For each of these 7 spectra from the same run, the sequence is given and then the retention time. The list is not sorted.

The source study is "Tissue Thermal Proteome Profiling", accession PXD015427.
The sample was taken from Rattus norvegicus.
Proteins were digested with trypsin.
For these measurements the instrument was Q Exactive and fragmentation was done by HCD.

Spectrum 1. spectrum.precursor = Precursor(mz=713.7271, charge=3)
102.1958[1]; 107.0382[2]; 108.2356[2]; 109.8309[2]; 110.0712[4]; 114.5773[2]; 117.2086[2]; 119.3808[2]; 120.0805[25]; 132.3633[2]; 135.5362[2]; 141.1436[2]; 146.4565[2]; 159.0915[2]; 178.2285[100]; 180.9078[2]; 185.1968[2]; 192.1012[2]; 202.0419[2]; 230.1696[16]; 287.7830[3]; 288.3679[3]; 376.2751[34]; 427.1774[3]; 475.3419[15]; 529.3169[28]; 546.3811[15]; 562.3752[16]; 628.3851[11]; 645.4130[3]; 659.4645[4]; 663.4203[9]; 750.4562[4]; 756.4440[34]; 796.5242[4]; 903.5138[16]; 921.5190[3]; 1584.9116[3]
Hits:
1) (+229.16)-ALDVQFLDSGNSTSVK(+229.16) (confidence 99%)
Assignments:
102.1958[1] none; 107.0382[2] none; 108.2356[2] none; 109.8309[2] none; 110.0712[4] none; 114.5773[2] none; 117.2086[2] none; 119.3808[2] none; 120.0805[25] immonium F; 132.3633[2] none; 135.5362[2] none; 141.1436[2] none; 146.4565[2] none; 159.0915[2] none; 178.2285[100] none; 180.9078[2] none; 185.1968[2] none; 192.1012[2] none; 202.0419[2] none; 230.1696[16] cleaved tag; 287.7830[3] none; 288.3679[3] none; 376.2751[34] y1; 427.1774[3] none; 475.3419[15] y2; 529.3169[28] b3; 546.3811[15] none; 562.3752[16] y3; 628.3851[11] b4; 645.4130[3] y4-H2O; 659.4645[4] none; 663.4203[9] y4; 750.4562[4] y5; 756.4440[34] b5; 796.5242[4] none; 903.5138[16] b6; 921.5190[3] y7; 1584.9116[3] none
RT: 52.8 min

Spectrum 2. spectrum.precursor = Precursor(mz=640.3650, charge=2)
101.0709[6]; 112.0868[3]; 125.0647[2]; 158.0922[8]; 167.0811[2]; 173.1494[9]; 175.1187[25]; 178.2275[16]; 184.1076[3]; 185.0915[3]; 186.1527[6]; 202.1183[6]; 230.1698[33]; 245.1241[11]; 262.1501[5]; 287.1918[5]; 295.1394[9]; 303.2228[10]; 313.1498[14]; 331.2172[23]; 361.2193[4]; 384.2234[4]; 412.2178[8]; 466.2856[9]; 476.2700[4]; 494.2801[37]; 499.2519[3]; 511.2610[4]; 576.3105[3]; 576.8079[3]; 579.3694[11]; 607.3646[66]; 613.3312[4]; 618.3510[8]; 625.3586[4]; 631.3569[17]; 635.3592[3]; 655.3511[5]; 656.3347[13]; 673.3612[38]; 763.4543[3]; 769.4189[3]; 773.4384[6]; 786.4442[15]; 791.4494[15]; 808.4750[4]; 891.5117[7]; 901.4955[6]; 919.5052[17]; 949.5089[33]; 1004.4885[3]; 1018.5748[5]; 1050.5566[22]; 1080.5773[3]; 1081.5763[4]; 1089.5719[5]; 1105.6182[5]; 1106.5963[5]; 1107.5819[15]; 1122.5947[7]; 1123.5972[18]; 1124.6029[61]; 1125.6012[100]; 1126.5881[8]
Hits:
1) (+229.16)-TYLPSQVSR (confidence 99%)
Assignments:
101.0709[6] immonium Q; 112.0868[3] immonium R-NH3; 125.0647[2] none; 158.0922[8] y1-NH3; 167.0811[2] PS-H2O internal; 173.1494[9] none; 175.1187[25] y1; 178.2275[16] none; 184.1076[3] none; 185.0915[3] PS internal; 186.1527[6] none; 202.1183[6] none; 230.1698[33] cleaved tag; 245.1241[11] y2-NH3; 262.1501[5] y2; 287.1918[5] none; 295.1394[9] PSQ-H2O internal; 303.2228[10] a1; 313.1498[14] PSQ internal; 331.2172[23] b1; 361.2193[4] y3; 384.2234[4] none; 412.2178[8] PSQV internal; 466.2856[9] a2; 476.2700[4] b2-H2O; 494.2801[37] b2; 499.2519[3] PSQVS internal; 511.2610[4] none; 576.3105[3] y5; 576.8079[3] none; 579.3694[11] a3; 607.3646[66] b3; 613.3312[4] none; 618.3510[8] none; 625.3586[4] none; 631.3569[17] parent-H2O^2; 635.3592[3] none; 655.3511[5] y6-H2O; 656.3347[13] y6-NH3; 673.3612[38] y6; 763.4543[3] a5; 769.4189[3] y7-NH3; 773.4384[6] b5-H2O; 786.4442[15] y7; 791.4494[15] b5; 808.4750[4] none; 891.5117[7] a6; 901.4955[6] b6-H2O; 919.5052[17] b6; 949.5089[33] y8; 1004.4885[3] none; 1018.5748[5] b7; 1050.5566[22] none; 1080.5773[3] none; 1081.5763[4] none; 1089.5719[5] none; 1105.6182[5] none; 1106.5963[5] none; 1107.5819[15] none; 1122.5947[7] none; 1123.5972[18] none; 1124.6029[61] none; 1125.6012[100] none; 1126.5881[8] none
RT: 31.7 min

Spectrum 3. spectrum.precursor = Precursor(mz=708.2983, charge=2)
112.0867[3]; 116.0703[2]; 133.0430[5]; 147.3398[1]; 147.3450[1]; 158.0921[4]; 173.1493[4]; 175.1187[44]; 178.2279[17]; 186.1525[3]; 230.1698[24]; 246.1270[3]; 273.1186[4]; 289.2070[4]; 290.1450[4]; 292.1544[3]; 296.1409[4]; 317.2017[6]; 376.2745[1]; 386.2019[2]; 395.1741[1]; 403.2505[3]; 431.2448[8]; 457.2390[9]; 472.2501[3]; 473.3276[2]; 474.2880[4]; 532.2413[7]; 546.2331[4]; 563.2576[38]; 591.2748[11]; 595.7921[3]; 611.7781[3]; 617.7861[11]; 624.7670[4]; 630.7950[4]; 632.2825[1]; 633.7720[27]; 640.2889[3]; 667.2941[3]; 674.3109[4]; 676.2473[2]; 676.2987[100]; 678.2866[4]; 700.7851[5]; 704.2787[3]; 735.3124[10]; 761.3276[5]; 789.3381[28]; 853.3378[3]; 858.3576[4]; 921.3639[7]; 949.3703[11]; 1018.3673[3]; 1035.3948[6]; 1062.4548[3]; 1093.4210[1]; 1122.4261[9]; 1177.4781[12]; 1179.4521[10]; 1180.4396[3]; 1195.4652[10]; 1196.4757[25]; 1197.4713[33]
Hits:
1) (+229.16)-SNC(+57.02)M(+15.99)DC(+57.02)LDR (confidence 99%)
Assignments:
112.0867[3] immonium R-NH3; 116.0703[2] none; 133.0430[5] immonium C(cam); 147.3398[1] none; 147.3450[1] none; 158.0921[4] y1-NH3; 173.1493[4] none; 175.1187[44] y1; 178.2279[17] none; 186.1525[3] none; 230.1698[24] cleaved tag; 246.1270[3] none; 273.1186[4] y2-NH3; 289.2070[4] a1; 290.1450[4] y2; 292.1544[3] none; 296.1409[4] none; 317.2017[6] b1; 376.2745[1] none; 386.2019[2] y3-NH3; 395.1741[1] none; 403.2505[3] a2; 431.2448[8] b2; 457.2390[9] none; 472.2501[3] none; 473.3276[2] none; 474.2880[4] none; 532.2413[7] none; 546.2331[4] y4-NH3; 563.2576[38] y4; 591.2748[11] b3; 595.7921[3] none; 611.7781[3] none; 617.7861[11] none; 624.7670[4] none; 630.7950[4] none; 632.2825[1] none; 633.7720[27] none; 640.2889[3] none; 667.2941[3] none; 674.3109[4] b4-CH4SO; 676.2473[2] none; 676.2987[100] parent-CH4SO^2; 678.2866[4] y5; 700.7851[5] none; 704.2787[3] none; 735.3124[10] none; 761.3276[5] y6-CH4SO; 789.3381[28] b5-CH4SO; 853.3378[3] b5; 858.3576[4] none; 921.3639[7] none; 949.3703[11] b6-CH4SO; 1018.3673[3] none; 1035.3948[6] y8-CH4SO; 1062.4548[3] b7-CH4SO; 1093.4210[1] none; 1122.4261[9] none; 1177.4781[12] b8-CH4SO; 1179.4521[10] none; 1180.4396[3] none; 1195.4652[10] none; 1196.4757[25] none; 1197.4713[33] none
RT: 17.9 min

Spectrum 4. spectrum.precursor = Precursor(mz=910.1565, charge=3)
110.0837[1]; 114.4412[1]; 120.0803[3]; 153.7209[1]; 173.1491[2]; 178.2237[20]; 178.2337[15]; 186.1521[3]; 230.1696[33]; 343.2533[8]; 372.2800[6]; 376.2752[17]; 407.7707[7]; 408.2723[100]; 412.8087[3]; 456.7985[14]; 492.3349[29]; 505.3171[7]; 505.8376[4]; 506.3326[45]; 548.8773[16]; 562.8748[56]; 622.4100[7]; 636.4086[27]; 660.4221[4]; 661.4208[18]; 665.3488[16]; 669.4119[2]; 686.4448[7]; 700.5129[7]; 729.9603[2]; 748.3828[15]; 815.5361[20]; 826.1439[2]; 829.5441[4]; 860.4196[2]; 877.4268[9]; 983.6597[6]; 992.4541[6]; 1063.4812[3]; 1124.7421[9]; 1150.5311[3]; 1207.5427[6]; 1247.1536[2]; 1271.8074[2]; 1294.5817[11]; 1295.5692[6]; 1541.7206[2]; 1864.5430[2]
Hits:
1) (+229.16)-IK(+229.16)DPVLFVSGSADEM(+15.99)C(+57.02)EK(+229.16) (confidence 99%)
Assignments:
110.0837[1] none; 114.4412[1] none; 120.0803[3] immonium F; 153.7209[1] none; 173.1491[2] none; 178.2237[20] none; 178.2337[15] none; 186.1521[3] none; 230.1696[33] cleaved tag; 343.2533[8] b1; 372.2800[6] none; 376.2752[17] y1; 407.7707[7] none; 408.2723[100] b3^2; 412.8087[3] none; 456.7985[14] b4^2; 492.3349[29] none; 505.3171[7] y2; 505.8376[4] none; 506.3326[45] b5^2; 548.8773[16] none; 562.8748[56] b6^2; 622.4100[7] none; 636.4086[27] b7^2; 660.4221[4] none; 661.4208[18] none; 665.3488[16] y3; 669.4119[2] K(+229.16)DPV internal; 686.4448[7] none; 700.5129[7] b2; 729.9603[2] none; 748.3828[15] y4-CH4SO; 815.5361[20] b3; 826.1439[2] none; 829.5441[4] none; 860.4196[2] none; 877.4268[9] y5-CH4SO; 983.6597[6] none; 992.4541[6] y6-CH4SO; 1063.4812[3] none; 1124.7421[9] b6; 1150.5311[3] none; 1207.5427[6] y9-CH4SO; 1247.1536[2] none; 1271.8074[2] b7; 1294.5817[11] y10-CH4SO; 1295.5692[6] none; 1541.7206[2] none; 1864.5430[2] none
RT: 50.3 min

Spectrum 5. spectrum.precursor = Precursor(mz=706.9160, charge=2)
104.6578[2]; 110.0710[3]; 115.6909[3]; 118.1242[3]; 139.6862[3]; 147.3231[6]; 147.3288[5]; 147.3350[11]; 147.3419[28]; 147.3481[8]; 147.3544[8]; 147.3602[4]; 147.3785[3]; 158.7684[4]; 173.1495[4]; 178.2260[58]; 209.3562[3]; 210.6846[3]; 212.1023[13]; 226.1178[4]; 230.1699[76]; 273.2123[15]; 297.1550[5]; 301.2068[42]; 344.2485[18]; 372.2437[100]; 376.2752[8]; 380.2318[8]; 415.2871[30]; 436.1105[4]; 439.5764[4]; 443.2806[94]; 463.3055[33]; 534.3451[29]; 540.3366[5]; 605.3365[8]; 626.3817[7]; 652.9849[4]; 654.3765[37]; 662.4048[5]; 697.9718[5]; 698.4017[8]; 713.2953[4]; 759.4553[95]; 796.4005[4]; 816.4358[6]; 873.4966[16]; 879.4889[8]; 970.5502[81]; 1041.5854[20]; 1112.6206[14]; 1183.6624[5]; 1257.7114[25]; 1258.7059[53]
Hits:
1) (+229.16)-AAAPNPQASK(+229.16) (confidence 99%)
Assignments:
104.6578[2] none; 110.0710[3] none; 115.6909[3] none; 118.1242[3] none; 139.6862[3] none; 147.3231[6] none; 147.3288[5] none; 147.3350[11] none; 147.3419[28] none; 147.3481[8] none; 147.3544[8] none; 147.3602[4] none; 147.3785[3] none; 158.7684[4] none; 173.1495[4] none; 178.2260[58] none; 209.3562[3] none; 210.6846[3] none; 212.1023[13] PN internal; 226.1178[4] PQ internal; 230.1699[76] cleaved tag; 273.2123[15] a1; 297.1550[5] PQA internal; 301.2068[42] b1; 344.2485[18] a2; 372.2437[100] b2; 376.2752[8] y1; 380.2318[8] y5^2; 415.2871[30] a3; 436.1105[4] none; 439.5764[4] none; 443.2806[94] b3; 463.3055[33] y2; 534.3451[29] y3; 540.3366[5] b4; 605.3365[8] none; 626.3817[7] a5; 652.9849[4] none; 654.3765[37] b5; 662.4048[5] y4; 697.9718[5] none; 698.4017[8] parent-NH3^2; 713.2953[4] none; 759.4553[95] y5; 796.4005[4] none; 816.4358[6] none; 873.4966[16] y6; 879.4889[8] b7; 970.5502[81] y7; 1041.5854[20] y8; 1112.6206[14] y9; 1183.6624[5] none; 1257.7114[25] none; 1258.7059[53] none
RT: 21.8 min

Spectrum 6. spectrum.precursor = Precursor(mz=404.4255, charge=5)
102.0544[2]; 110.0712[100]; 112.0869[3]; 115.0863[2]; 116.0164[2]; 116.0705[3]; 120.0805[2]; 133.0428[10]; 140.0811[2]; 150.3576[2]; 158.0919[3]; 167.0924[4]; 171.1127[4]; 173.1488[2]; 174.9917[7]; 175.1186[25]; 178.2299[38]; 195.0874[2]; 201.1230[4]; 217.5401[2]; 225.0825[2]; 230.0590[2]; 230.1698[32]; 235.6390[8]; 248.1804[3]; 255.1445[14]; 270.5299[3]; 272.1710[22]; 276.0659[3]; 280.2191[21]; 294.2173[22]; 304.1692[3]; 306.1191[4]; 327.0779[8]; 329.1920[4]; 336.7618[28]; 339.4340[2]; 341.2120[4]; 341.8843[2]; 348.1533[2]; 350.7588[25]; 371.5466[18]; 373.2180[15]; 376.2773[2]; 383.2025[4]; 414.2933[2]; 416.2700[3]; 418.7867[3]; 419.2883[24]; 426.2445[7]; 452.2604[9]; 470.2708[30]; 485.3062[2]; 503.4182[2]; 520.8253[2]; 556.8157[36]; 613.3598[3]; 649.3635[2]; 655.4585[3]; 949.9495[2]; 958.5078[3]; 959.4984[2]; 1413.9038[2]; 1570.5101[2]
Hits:
1) (+229.16)-K(+229.16)IHC(+57.02)DLEGHPTPR (confidence 99%)
Assignments:
102.0544[2] immonium E; 110.0712[100] immonium H; 112.0869[3] immonium R-NH3; 115.0863[2] none; 116.0164[2] none; 116.0705[3] none; 120.0805[2] none; 133.0428[10] immonium C(cam); 140.0811[2] none; 150.3576[2] none; 158.0919[3] y1-NH3; 167.0924[4] GH-CO internal; 171.1127[4] none; 173.1488[2] none; 174.9917[7] none; 175.1186[25] y1; 178.2299[38] none; 195.0874[2] GH internal; 201.1230[4] none; 217.5401[2] none; 225.0825[2] none; 230.0590[2] none; 230.1698[32] cleaved tag; 235.6390[8] y4^2; 248.1804[3] none; 255.1445[14] y2-NH3; 270.5299[3] none; 272.1710[22] y2; 276.0659[3] C(+57.02)D internal; 280.2191[21] none; 294.2173[22] b1^2; 304.1692[3] y5^2; 306.1191[4] none; 327.0779[8] none; 329.1920[4] none; 336.7618[28] none; 339.4340[2] none; 341.2120[4] none; 341.8843[2] none; 348.1533[2] none; 350.7588[25] b2^2; 371.5466[18] b5^3; 373.2180[15] y3; 376.2773[2] none; 383.2025[4] none; 414.2933[2] none; 416.2700[3] none; 418.7867[3] none; 419.2883[24] b3^2; 426.2445[7] none; 452.2604[9] b7^3; 470.2708[30] y4; 485.3062[2] none; 503.4182[2] none; 520.8253[2] none; 556.8157[36] b5^2; 613.3598[3] b6^2; 649.3635[2] none; 655.4585[3] none; 949.9495[2] none; 958.5078[3] none; 959.4984[2] none; 1413.9038[2] none; 1570.5101[2] none
RT: 20.9 min

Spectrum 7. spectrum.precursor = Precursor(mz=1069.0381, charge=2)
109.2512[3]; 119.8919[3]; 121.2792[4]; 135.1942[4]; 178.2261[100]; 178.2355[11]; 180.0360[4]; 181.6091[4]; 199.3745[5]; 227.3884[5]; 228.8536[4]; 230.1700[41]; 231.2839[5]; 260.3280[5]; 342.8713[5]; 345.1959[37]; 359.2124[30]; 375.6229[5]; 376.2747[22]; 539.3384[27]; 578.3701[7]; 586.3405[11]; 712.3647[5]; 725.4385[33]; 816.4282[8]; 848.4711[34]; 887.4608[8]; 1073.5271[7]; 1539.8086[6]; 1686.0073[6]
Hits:
1) (+229.16)-EVQTEAADSEPPDYK(+229.16) (confidence 99%)
Assignments:
109.2512[3] none; 119.8919[3] none; 121.2792[4] none; 135.1942[4] none; 178.2261[100] none; 178.2355[11] none; 180.0360[4] none; 181.6091[4] none; 199.3745[5] none; 227.3884[5] none; 228.8536[4] none; 230.1700[41] cleaved tag; 231.2839[5] none; 260.3280[5] none; 342.8713[5] none; 345.1959[37] none; 359.2124[30] b1; 375.6229[5] none; 376.2747[22] y1; 539.3384[27] y2; 578.3701[7] none; 586.3405[11] b3; 712.3647[5] none; 725.4385[33] none; 816.4282[8] b5; 848.4711[34] y5; 887.4608[8] b6; 1073.5271[7] b8; 1539.8086[6] none; 1686.0073[6] none
RT: 30.2 min